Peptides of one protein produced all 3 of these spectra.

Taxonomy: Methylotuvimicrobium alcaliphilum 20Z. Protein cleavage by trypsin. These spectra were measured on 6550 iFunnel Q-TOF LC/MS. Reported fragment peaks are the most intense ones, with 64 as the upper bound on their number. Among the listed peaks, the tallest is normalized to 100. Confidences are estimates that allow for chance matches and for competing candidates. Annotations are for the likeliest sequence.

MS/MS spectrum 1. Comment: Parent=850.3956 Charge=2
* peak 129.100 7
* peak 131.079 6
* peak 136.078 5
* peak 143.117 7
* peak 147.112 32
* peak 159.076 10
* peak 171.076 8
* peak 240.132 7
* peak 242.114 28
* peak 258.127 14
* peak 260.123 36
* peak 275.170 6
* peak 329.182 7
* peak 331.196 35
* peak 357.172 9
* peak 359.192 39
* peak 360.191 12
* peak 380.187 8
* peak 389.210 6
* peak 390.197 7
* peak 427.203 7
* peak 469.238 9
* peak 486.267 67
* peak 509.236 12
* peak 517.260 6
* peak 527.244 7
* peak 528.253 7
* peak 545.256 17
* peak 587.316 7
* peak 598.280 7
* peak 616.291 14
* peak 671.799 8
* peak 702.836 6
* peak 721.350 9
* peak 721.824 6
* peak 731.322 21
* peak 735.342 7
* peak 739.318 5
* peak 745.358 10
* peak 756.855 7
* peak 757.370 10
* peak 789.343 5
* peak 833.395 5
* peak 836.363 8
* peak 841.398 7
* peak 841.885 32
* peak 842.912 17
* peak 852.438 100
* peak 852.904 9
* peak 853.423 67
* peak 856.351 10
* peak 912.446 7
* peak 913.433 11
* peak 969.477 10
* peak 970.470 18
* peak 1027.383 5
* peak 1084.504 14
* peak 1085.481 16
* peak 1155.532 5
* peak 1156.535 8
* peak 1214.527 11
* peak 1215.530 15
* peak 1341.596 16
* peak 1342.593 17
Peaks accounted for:
147.112  y1
159.076  int(SA)
171.076  b2-H2O
242.114  b3-H2O
260.123  b3
275.170  y2
331.196  a4
359.192  b4
389.210  y3
469.238  y4-NH3
486.267  y4
517.260  a6
527.244  b6-H2O
545.256  b6
587.316  y5
598.280  b7-H2O
616.291  b7
731.322  b8
841.398  prec-H2O 2+
841.885  prec-NH3 2+
912.446  y8
969.477  y9
1084.504  y10
1155.532  y11
1214.527  b13
1215.530  b13 iso1
1341.596  y13
1342.593  y13 iso1
Peptide: TSAVGEADGPNNTPNQK - 0.99

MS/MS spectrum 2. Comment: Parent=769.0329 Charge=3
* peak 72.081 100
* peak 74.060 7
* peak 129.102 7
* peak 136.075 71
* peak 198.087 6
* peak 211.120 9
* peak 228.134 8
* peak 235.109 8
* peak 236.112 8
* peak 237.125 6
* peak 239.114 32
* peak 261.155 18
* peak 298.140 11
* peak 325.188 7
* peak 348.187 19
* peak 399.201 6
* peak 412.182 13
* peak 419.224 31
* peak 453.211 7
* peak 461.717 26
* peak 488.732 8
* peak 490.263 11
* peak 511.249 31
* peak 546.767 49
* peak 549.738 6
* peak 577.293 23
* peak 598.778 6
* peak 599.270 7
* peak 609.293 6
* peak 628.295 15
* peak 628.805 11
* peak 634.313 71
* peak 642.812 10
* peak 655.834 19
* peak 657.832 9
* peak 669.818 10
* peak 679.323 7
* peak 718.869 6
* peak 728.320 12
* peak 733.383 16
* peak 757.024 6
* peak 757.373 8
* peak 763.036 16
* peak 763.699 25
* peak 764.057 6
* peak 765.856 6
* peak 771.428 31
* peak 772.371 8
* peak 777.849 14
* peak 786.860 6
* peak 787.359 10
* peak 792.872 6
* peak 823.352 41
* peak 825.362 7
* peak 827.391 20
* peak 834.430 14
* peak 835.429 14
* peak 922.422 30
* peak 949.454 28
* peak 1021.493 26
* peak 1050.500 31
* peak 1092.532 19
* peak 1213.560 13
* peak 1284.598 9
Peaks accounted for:
72.081  V immonium
74.060  y1 2+
129.102  y1-H2O
136.075  Y immonium
211.120  a2
235.109  int(AY)
237.125  y5-NH3 2+
239.114  b2
261.155  y2
298.140  int(PEA)
348.187  y3
412.182  b8 2+
419.224  y4
461.717  b9 2+
490.263  y5
511.249  b10 2+
546.767  b11 2+
577.293  y6
598.778  y12-NH3 2+
628.295  b12 2+
634.313  y7
642.812  y13 2+
669.818  b13-H2O 2+
733.383  y8
763.036  prec-H2O 3+
777.849  b15-H2O 2+
786.860  b15 2+
787.359  b15 2+ iso1
823.352  b8
827.391  b16-H2O 2+
834.430  y9
835.429  y9 iso1
922.422  b9
949.454  y10
1021.493  b10
1050.500  y11
1092.532  b11
1213.560  y12
1284.598  y13
Peptide: THPEATADVVAYTDTVGSAASNK - 0.99

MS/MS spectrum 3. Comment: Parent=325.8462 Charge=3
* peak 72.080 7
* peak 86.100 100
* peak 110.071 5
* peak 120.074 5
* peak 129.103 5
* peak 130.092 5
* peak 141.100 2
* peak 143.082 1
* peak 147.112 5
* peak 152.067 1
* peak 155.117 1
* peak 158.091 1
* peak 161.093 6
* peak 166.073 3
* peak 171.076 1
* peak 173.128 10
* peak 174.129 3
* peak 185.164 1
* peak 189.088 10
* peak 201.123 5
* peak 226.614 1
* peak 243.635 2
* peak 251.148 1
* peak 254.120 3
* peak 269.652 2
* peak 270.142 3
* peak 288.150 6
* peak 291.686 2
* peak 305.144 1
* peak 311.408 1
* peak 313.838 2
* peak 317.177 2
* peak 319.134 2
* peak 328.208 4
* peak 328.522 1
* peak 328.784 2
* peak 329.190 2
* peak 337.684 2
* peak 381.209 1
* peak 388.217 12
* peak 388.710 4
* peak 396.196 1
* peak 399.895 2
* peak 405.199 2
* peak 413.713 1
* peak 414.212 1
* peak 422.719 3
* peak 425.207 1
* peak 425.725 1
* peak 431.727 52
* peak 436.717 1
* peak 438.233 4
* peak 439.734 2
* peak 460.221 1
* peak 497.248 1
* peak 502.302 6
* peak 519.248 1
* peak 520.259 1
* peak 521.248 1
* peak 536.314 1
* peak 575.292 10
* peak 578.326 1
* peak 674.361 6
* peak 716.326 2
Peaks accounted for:
72.080  V immonium
110.071  H immonium
129.103  y1-H2O
147.112  y1
173.128  a2
174.129  a2 iso1
201.123  b2
269.652  b5 2+
288.150  y5 2+
337.684  y6 2+
422.719  y8-H2O 2+
431.727  y8 2+
438.233  y4
575.292  y5
674.361  y6
Peptide: ISTVHAGYK - 0.99

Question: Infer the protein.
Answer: OmpA-like domain-containing protein (MEALZ_0586, G4SZZ3).

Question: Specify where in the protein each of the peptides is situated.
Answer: THPEATADVVAYTDTVGSAASNK (147-169), TSAVGEADGPNNTPNQK (195-211), ISTVHAGYK (217-225).

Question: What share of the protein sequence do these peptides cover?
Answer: 21% of the protein: 49 of 231 residues.